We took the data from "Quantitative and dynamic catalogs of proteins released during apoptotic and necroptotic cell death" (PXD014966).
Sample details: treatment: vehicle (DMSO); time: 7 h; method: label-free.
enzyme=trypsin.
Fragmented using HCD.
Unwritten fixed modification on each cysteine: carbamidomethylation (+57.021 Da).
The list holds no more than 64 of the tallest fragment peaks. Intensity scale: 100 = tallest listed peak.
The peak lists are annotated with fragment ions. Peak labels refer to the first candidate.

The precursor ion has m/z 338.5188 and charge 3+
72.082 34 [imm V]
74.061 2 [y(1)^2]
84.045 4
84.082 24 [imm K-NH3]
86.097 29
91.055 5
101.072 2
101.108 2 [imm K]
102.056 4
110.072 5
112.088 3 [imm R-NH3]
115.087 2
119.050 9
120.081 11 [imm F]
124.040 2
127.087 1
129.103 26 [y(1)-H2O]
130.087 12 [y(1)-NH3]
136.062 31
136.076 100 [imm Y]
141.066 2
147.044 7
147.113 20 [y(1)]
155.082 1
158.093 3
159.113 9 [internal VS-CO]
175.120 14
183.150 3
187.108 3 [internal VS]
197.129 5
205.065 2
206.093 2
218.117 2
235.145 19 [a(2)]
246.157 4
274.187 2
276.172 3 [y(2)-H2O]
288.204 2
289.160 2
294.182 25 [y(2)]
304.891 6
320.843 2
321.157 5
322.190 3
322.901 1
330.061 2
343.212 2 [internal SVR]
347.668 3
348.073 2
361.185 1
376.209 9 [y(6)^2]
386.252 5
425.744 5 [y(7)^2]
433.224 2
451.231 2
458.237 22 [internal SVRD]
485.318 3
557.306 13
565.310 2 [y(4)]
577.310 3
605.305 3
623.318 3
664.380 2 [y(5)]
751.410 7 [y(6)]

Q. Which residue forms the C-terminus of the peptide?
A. It is lysine (K).

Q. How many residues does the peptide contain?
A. Residues: 8.

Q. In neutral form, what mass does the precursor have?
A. Multiplying (m/z − 1.00728) by 3 gives a neutral mass of 1012.535 Da.

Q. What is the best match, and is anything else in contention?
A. {"YVSVRDFK": "firm, 99%"}

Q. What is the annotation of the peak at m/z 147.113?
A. At m/z 147.113 the ion is y(1), which denotes the last residue (K), charge 1+.

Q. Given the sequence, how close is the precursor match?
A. The error is +0.4 ppm, given a calculated m/z of 338.5187.

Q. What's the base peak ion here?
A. What appears at m/z 136.076 is imm Y, namely the immonium ion of tyrosine.